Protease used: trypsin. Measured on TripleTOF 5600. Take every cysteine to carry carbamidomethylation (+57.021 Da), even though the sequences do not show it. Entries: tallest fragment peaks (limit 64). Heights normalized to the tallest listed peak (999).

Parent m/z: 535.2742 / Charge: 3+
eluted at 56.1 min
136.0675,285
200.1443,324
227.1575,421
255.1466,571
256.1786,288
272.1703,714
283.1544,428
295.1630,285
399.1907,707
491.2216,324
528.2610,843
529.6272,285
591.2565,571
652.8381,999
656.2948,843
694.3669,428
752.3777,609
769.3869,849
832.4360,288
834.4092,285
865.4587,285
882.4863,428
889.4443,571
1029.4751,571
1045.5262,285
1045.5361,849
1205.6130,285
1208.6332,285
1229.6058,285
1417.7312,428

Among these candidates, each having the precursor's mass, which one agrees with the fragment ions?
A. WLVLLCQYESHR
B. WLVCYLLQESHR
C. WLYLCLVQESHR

Answer: B

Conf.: firm
Fragment matches: y4 = 528.2610 | y10++ = 652.8381 | y6-NH3 = 752.3777 | y6 = 769.3869 | y7-NH3 = 865.4587 | y7 = 882.4863 | y8 = 1045.5361 | b9 = 1205.6130 | y11 = 1417.7312